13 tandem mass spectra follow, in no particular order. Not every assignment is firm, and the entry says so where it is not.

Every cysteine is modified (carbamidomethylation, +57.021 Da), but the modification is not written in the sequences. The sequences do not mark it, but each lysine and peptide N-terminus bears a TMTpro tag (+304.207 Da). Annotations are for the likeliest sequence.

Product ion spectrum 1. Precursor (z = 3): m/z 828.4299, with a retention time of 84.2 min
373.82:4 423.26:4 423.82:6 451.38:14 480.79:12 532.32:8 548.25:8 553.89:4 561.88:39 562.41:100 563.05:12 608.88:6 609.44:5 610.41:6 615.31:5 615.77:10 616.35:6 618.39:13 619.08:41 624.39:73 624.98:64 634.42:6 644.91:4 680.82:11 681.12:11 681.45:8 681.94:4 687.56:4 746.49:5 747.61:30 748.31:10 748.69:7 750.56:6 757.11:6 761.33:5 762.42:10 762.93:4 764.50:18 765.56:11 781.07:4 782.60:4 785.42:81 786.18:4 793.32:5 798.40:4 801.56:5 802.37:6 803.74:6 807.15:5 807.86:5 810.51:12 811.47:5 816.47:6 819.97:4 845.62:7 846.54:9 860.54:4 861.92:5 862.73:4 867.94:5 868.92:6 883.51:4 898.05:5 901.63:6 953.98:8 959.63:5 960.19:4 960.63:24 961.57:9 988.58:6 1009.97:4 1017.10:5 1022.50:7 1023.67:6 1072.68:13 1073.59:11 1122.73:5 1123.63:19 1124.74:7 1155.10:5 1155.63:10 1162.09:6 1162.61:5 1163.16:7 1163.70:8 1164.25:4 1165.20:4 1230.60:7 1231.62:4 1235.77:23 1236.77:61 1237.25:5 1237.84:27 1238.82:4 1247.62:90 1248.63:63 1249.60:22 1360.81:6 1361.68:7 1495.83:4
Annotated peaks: 480.79 [b6^2+], 532.32 [y4], 562.41 [b7^2+], 619.08 [b8^2+], 624.39 [y10^2+], 634.42 [b3], 681.12 [y11^2+], 747.61 [b4], 761.33 [y6], 762.42 [y12^2+], 810.51 [y13-18^2+], 846.54 [b5], 868.92 [y14^2+], 960.63 [b6], 961.57 [b6 isotope], 1022.50 [y8], 1023.67 [y8 isotope], 1123.63 [b7], 1124.74 [b7 isotope], 1155.10 [b17^2+], 1236.77 [b8], 1247.62 [y10], 1248.63 [y10 isotope], 1360.81 [y11]
Proposed peptide: TN[Deamidated]LIVNYLPQNM[Oxidation]TQDELR (confidence 80%); alternatively TNLIVN[Deamidated]YLPQNM[Oxidation]TQDELR (confidence 10%)
Species: Homo sapiens

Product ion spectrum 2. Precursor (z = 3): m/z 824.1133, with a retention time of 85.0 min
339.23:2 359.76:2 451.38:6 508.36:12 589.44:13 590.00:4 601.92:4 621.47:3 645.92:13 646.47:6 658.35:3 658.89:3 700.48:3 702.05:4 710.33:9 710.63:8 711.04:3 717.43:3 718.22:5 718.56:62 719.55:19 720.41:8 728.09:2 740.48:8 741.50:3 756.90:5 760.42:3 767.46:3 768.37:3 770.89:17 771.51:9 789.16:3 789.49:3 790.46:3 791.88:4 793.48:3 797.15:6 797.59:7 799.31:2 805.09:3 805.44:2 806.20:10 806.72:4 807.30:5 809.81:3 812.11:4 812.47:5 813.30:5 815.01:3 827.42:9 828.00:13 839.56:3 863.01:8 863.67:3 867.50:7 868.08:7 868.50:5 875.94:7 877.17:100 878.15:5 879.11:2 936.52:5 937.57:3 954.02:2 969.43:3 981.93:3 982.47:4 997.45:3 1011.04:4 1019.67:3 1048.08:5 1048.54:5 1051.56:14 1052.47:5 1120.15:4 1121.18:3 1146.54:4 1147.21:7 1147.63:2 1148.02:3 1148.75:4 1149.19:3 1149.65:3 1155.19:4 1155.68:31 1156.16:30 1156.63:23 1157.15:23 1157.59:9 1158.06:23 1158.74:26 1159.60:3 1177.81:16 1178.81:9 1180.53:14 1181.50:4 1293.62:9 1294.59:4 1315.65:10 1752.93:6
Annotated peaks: -
Proposed peptide: unassigned

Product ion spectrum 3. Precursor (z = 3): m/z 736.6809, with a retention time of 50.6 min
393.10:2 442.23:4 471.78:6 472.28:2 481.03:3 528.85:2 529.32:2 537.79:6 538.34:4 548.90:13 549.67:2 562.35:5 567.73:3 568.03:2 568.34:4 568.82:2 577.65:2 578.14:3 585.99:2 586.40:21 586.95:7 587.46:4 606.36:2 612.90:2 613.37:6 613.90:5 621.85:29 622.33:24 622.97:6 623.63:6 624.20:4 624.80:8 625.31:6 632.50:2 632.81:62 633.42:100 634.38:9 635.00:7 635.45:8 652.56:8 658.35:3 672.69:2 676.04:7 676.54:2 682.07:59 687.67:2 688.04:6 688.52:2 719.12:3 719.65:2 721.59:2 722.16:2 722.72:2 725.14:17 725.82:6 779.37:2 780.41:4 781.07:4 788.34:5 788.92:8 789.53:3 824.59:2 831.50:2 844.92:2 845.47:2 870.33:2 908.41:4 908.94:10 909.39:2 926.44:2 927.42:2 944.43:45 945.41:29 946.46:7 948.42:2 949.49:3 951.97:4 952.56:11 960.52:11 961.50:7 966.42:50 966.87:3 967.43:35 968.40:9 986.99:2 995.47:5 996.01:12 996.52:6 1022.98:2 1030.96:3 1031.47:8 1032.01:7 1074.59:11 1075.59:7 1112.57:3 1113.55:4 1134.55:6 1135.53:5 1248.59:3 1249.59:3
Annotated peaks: 562.35 [b3], 586.40 [b9^2+], 621.85 [b10^2+], 633.42 [b4], 634.38 [b4 isotope], 831.50 [b6], 960.52 [b7], 961.50 [b7 isotope], 966.42 [y9], 1074.59 [b8], 1075.59 [b8 isotope], 1134.55 [y11], 1135.53 [y11 isotope], 1248.59 [y12], 1249.59 [y12 isotope]
Proposed peptide: AGEAPTENPAPPTQQSSAE and a sodium ion in place of a proton (+21.982 Da), position not fixed by the fragments (confidence 40%)

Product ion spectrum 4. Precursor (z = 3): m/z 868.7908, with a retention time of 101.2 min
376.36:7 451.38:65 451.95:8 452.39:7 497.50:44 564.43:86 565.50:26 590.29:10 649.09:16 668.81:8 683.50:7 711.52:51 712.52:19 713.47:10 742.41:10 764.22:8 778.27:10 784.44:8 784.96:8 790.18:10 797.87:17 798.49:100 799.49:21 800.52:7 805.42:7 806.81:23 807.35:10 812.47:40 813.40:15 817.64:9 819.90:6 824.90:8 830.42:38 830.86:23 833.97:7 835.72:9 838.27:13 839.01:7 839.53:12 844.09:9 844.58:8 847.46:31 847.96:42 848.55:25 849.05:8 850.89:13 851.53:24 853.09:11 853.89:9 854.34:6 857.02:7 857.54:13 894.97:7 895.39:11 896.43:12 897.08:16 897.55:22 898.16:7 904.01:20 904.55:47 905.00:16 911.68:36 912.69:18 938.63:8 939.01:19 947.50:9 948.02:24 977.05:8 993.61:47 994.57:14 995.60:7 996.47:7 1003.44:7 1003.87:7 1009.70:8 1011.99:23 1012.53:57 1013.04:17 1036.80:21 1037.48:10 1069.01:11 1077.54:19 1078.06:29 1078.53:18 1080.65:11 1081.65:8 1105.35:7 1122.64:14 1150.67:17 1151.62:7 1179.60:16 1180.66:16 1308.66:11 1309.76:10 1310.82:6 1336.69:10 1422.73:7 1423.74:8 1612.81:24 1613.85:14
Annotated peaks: 376.36 [b1], 451.38 [y1], 564.43 [y2], 565.50 [y2 isotope], 649.09 [y9^2+], 683.50 [b3], 711.52 [y3], 712.52 [y3 isotope], 784.44 [a4], 797.87 [b12^2+], 798.49 [y4], 799.49 [y4 isotope], 812.47 [b4], 813.40 [b4 isotope], 819.90 [y12^2+], 847.46 [b13^2+], 894.97 [b14-18^2+], 897.08 [y14^2+], 904.01 [b14^2+], 911.68 [y5], 912.69 [y5 isotope], 947.50 [b15^2+], 1011.99 [b16-18^2+], 1077.54 [b17^2+], 1080.65 [b7], 1081.65 [b7 isotope], 1179.60 [b8], 1308.66 [b9], 1309.76 [b9 isotope], 1422.73 [b10]
Proposed peptide: AFCEPGNVENN[Deamidated]GVLSFIK (confidence 60%); alternatively AFCEPGNVEN[Deamidated]NGVLSFIK (confidence 30%)
Species: Homo sapiens

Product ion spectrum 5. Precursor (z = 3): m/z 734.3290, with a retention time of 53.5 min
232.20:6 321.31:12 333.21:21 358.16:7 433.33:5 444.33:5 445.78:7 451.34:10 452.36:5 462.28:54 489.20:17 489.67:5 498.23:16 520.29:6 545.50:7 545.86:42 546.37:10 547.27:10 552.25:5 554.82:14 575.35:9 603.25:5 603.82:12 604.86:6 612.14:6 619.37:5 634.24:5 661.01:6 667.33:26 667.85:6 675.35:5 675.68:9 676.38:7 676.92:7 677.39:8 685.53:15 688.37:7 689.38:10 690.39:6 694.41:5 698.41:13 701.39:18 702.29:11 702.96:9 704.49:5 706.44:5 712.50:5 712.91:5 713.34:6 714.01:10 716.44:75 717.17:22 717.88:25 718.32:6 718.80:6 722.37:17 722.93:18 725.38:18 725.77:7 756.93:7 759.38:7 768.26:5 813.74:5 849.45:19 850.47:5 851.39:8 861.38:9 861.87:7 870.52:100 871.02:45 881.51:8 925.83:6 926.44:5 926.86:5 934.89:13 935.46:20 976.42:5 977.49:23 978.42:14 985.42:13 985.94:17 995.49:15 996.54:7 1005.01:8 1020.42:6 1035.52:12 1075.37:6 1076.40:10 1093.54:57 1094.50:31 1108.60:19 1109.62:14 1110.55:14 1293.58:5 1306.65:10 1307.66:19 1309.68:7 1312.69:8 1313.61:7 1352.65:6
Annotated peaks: 232.20 [y2], 333.21 [y3], 444.33 [y4-18], 462.28 [y4], 489.67 [y8^2+], 545.86 [b8-18^2+], 552.25 [b2], 554.82 [b8^2+], 575.35 [y5], 667.33 [b3], 689.38 [y6], 690.39 [y6 isotope], 756.93 [b11^2+], 849.45 [y7], 850.47 [y7 isotope], 851.39 [b5], 861.38 [b13-18^2+], 870.52 [b13^2+], 934.89 [b14^2+], 976.42 [b15-18^2+], 977.49 [b7-18], 985.42 [b15^2+], 995.49 [b7], 996.54 [b7 isotope], 1005.01 [b16-18^2+], 1093.54 [y9], 1094.50 [y9 isotope], 1108.60 [b8], 1109.62 [b8 isotope], 1293.58 [y11], 1352.65 [b10]
Proposed peptide: SCDPSGSIDECNIETGR (confidence 99%)
Explained intensity: 43%; Species: Homo sapiens

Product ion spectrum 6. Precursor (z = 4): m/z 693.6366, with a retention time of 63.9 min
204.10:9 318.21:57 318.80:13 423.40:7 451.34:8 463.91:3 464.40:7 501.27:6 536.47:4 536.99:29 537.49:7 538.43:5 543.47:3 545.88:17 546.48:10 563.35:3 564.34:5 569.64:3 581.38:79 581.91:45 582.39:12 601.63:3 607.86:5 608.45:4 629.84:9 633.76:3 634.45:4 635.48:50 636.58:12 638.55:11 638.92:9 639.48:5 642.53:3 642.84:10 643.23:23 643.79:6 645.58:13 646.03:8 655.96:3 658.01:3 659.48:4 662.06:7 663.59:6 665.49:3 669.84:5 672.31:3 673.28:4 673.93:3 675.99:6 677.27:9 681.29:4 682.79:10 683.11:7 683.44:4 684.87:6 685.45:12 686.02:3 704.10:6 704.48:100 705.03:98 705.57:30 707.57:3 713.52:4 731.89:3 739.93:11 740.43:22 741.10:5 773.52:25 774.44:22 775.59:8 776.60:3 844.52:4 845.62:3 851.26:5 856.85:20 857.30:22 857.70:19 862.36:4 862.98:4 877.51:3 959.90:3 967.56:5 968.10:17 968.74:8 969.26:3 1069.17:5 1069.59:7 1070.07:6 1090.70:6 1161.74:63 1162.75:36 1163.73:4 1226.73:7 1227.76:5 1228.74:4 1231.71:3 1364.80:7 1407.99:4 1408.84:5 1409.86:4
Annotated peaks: -
Proposed peptide: unidentified

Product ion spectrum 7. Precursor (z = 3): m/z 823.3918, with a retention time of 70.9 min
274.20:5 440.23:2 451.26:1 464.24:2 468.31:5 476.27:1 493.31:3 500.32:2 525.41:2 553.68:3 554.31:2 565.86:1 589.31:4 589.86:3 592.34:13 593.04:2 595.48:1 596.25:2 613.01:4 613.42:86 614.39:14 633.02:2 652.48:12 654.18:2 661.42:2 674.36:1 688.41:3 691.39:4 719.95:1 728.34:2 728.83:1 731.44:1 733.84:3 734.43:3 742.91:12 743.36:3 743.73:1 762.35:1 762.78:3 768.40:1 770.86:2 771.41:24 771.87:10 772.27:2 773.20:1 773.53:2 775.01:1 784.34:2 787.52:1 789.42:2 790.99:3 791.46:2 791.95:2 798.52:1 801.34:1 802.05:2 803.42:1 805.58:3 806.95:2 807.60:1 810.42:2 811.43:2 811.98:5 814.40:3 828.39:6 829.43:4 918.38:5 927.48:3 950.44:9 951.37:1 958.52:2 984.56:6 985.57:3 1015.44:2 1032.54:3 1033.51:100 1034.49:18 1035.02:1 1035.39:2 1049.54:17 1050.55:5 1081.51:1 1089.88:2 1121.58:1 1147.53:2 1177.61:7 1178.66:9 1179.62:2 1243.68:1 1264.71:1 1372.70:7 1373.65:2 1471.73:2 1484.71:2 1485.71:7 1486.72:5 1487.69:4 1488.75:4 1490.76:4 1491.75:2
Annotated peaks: 633.02 [b10^2+], 652.48 [b11-18^2+], 733.84 [b12-18^2+], 734.43 [b4], 742.91 [b12^2+], 771.41 [b13^2+], 810.42 [y7-18], 811.43 [y7-17], 811.98 [b14-18^2+], 828.39 [y7], 829.43 [y7 isotope], 927.48 [y8], 950.44 [b6], 951.37 [b6 isotope], 984.56 [y9], 985.57 [y9 isotope], 1032.54 [b7-17], 1049.54 [b7], 1050.55 [b7 isotope], 1177.61 [b9], 1484.71 [b12]
Proposed peptide: AENN[Deamidated]SEVGASGYGVPGPTWDR (confidence 45%); alternatively AEN[Deamidated]NSEVGASGYGVPGPTWDR (confidence 40%)
Species: Homo sapiens

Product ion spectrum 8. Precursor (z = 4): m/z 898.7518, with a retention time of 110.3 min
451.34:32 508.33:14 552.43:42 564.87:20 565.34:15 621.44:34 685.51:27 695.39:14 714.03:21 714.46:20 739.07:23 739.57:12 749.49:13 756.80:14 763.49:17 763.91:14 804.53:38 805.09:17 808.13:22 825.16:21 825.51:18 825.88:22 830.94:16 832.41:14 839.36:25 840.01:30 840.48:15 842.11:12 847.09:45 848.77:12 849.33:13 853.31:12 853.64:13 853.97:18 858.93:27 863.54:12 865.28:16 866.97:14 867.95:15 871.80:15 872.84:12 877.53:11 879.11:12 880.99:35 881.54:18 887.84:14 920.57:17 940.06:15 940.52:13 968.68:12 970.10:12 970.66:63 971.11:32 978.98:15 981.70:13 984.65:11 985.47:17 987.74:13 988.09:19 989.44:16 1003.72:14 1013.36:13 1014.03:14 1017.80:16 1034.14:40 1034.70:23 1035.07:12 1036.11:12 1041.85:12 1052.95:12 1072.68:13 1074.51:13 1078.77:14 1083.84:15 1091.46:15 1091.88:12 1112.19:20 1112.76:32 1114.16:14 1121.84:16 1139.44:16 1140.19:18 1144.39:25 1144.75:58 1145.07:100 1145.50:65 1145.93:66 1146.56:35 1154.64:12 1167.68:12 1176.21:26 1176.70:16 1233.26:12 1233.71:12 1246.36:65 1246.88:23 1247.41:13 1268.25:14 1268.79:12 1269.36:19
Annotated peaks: 621.44 [b5^2+], 847.09 [y13^2+], 940.06 [y14^2+], 981.70 [y6], 1034.14 [y16^2+], 1078.77 [y7], 1083.84 [y17^2+], 1112.19 [y18^2+], 1144.39 [b15^2+], 1176.21 [y19^2+]
Proposed peptide: DKYILQGVTSWGLGCARPNKPGVY (confidence 99%)
Explained intensity: 12%

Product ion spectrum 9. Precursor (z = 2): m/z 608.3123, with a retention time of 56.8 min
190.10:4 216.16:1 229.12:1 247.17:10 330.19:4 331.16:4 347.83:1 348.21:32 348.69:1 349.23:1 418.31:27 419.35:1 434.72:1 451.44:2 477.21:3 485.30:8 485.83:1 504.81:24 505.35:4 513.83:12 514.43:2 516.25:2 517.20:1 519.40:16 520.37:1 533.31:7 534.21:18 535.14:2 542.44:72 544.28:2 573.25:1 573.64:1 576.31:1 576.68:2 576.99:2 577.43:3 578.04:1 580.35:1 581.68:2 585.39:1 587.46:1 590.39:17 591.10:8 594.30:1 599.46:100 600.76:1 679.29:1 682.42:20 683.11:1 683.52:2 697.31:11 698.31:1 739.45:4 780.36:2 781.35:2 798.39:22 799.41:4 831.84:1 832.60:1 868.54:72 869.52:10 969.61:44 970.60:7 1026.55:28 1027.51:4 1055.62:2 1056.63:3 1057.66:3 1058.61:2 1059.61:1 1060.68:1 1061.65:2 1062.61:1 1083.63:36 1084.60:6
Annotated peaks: 190.10 [y2], 247.17 [y3], 330.19 [y4-18], 331.16 [y4-17], 348.21 [y4], 418.31 [b1], 419.35 [b1 isotope], 477.21 [y5], 516.25 [y6-18], 519.40 [b2], 520.37 [b2 isotope], 534.21 [y6], 535.14 [y6 isotope], 599.46 [p-18^2+], 682.42 [b3], 697.31 [y7], 698.31 [y7 isotope], 739.45 [b4], 780.36 [y8-18], 781.35 [y8-17], 798.39 [y8], 799.41 [y8 isotope], 868.54 [b5], 869.52 [b5 isotope], 969.61 [b6], 970.60 [b6 isotope], 1026.55 [b7], 1027.51 [b7 isotope], 1083.63 [b8], 1084.60 [b8 isotope]
Proposed peptide: ITYGETGGN (confidence 99%)
Explained intensity: 71%; Species: Homo sapiens

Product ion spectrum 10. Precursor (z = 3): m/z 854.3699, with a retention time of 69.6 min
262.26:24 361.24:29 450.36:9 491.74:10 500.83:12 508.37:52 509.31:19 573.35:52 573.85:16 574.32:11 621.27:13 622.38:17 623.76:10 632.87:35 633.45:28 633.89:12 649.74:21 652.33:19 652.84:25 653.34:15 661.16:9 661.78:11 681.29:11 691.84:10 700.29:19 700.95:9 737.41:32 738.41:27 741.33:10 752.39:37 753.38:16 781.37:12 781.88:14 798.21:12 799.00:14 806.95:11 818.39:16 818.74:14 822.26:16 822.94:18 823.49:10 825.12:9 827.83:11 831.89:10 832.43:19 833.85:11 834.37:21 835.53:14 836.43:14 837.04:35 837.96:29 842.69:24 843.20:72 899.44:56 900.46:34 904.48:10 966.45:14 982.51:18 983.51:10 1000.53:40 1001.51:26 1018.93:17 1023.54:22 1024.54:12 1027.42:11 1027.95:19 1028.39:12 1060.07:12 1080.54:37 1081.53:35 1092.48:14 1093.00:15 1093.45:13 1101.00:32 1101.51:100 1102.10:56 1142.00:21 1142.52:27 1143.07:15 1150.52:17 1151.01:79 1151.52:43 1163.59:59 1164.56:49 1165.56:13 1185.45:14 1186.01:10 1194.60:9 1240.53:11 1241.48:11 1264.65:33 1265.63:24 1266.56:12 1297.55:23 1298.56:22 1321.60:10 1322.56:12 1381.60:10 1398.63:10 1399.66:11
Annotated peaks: 262.26 [y2], 361.24 [y3], 508.37 [y4], 509.31 [y4 isotope], 622.38 [y5], 632.87 [b8^2+], 681.29 [b3], 700.29 [y13^2+], 737.41 [y6], 741.33 [b10^2+], 752.39 [b4], 753.38 [b4 isotope], 781.37 [y14^2+], 831.89 [y15^2+], 899.44 [b5], 900.46 [b5 isotope], 966.45 [y8], 982.51 [b6-18], 983.51 [b6-18 isotope], 1000.53 [b6], 1001.51 [b6 isotope], 1023.54 [y9], 1024.54 [y9 isotope], 1027.42 [b16^2+], 1080.54 [y10], 1101.00 [b17^2+], 1150.52 [b18^2+], 1163.59 [b7], 1164.56 [b7 isotope], 1240.53 [y11], 1241.48 [y11 isotope], 1264.65 [b8], 1265.63 [b8 isotope], 1297.55 [y12], 1298.56 [y12 isotope], 1321.60 [b9], 1398.63 [y13]
Proposed peptide: TCDAFTYTGCGGNDN[Deamidated]NFVSR (confidence 60%); alternatively TCDAFTYTGCGGNDNN[Deamidated]FVSR (confidence 35%)
Species: Homo sapiens

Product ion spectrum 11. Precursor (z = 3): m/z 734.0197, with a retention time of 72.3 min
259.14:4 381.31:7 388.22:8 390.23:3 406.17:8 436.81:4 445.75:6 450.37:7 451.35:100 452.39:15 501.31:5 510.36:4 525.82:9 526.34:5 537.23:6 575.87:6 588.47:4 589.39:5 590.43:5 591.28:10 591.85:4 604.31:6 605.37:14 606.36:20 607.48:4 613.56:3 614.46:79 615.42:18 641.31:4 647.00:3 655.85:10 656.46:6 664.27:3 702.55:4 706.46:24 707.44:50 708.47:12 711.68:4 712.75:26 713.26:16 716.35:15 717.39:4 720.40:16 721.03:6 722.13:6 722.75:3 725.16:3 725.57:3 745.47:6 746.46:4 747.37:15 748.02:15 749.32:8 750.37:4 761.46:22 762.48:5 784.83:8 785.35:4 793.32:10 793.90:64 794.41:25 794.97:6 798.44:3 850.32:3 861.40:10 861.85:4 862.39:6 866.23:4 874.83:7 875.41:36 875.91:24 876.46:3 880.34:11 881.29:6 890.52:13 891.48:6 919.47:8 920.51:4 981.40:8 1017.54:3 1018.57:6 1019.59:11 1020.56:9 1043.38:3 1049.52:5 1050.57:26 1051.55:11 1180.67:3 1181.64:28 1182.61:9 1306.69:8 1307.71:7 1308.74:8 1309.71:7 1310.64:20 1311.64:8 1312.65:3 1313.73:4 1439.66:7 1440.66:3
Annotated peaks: 445.75 [y4^2+], 451.35 [y1], 452.39 [y1 isotope], 525.82 [b7^2+], 575.87 [y6^2+], 588.47 [b3-18], 589.39 [b3-17], 591.28 [b8^2+], 606.36 [b3], 607.48 [b3 isotope], 614.46 [y2], 615.42 [y2 isotope], 641.31 [y7^2+], 655.85 [b9^2+], 707.44 [b4], 708.47 [b4 isotope], 720.40 [b10^2+], 747.37 [y9^2+], 761.46 [y3], 762.48 [y3 isotope], 793.90 [b11^2+], 875.41 [b12^2+], 890.52 [y4], 891.48 [y4 isotope], 919.47 [b6], 920.51 [b6 isotope], 1019.59 [y5], 1020.56 [y5 isotope], 1050.57 [b7], 1051.55 [b7 isotope], 1181.64 [b8], 1182.61 [b8 isotope], 1310.64 [b9], 1311.64 [b9 isotope], 1439.66 [b10], 1440.66 [b10 isotope]
Proposed peptide: N[Deamidated]SVTPDMMEEM[Oxidation]YK (confidence 90%)
Explained intensity: 60%; Species: Homo sapiens

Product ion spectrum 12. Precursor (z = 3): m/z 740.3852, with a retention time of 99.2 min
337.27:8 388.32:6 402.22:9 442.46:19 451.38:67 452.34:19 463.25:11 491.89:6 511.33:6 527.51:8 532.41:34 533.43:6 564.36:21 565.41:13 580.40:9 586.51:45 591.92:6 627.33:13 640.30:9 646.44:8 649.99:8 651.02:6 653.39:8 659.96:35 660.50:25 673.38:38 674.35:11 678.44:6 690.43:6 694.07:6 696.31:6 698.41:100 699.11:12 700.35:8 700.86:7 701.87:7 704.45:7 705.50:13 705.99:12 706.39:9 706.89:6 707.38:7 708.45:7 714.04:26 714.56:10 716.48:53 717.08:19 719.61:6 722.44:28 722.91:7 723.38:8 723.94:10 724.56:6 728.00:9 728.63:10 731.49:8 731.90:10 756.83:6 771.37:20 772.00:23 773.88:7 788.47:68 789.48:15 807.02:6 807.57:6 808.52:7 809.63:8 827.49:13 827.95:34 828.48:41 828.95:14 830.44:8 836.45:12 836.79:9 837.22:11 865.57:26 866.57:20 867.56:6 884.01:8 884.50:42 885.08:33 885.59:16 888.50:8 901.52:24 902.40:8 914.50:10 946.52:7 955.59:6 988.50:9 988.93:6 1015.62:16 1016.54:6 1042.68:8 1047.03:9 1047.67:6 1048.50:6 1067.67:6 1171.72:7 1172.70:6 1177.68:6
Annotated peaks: 451.38 [y7^2+], 463.25 [y3], 532.41 [b2], 533.43 [b2 isotope], 586.51 [b8^2+], 653.39 [y10^2+], 659.96 [b9^2+], 673.38 [y5], 674.35 [y5 isotope], 716.48 [b10^2+], 771.37 [y6-17], 788.47 [y6], 789.48 [y6 isotope], 884.50 [y7-17], 901.52 [y7], 902.40 [y7 isotope], 914.50 [b6], 1042.68 [b7], 1171.72 [b8], 1177.68 [y9]
Proposed peptide: NIPN[Deamidated]GLQEFLDPLCQR (confidence 80%); alternatively N[Deamidated]IPNGLQEFLDPLCQR (confidence 15%)
Species: Homo sapiens

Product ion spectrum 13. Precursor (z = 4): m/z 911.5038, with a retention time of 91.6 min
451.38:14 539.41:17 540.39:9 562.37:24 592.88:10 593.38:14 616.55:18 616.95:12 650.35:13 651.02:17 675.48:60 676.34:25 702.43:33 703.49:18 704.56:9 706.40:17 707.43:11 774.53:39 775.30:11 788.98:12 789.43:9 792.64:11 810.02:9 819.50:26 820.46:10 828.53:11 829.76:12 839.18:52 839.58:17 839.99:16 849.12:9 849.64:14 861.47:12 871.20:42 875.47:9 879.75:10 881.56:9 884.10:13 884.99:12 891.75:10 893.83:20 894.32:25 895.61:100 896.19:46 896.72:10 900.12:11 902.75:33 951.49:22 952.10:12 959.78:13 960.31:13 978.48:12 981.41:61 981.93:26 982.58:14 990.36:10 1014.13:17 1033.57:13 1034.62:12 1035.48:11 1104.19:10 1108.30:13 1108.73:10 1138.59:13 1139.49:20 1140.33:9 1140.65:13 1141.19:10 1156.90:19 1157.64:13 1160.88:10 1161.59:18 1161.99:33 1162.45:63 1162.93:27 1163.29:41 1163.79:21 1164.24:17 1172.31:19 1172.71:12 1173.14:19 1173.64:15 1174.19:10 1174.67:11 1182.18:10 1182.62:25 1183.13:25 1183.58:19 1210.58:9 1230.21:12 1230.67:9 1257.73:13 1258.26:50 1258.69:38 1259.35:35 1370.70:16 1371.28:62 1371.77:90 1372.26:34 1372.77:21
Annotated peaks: 451.38 [y3], 562.37 [b3], 675.48 [b4], 676.34 [b4 isotope], 774.53 [b5], 839.18 [y16^3+], 902.75 [b6], 1172.31 [b16^2+], 1257.73 [y16^2+], 1370.70 [y18^2+]
Proposed peptide: GTVIVQPEPVLNEDKDDFKGPEFR picked at isotope +1 (confidence 85%)
Explained intensity: 14%; Species: Homo sapiens

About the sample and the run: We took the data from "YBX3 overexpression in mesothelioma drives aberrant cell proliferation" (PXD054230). Material from Homo sapiens was analysed. The proteins underwent trypsin digestion. The mass spectrometer used was Orbitrap Fusion Lumos, with CID as the fragmentation method. Fragment m/z values are accurate only to about 0.5.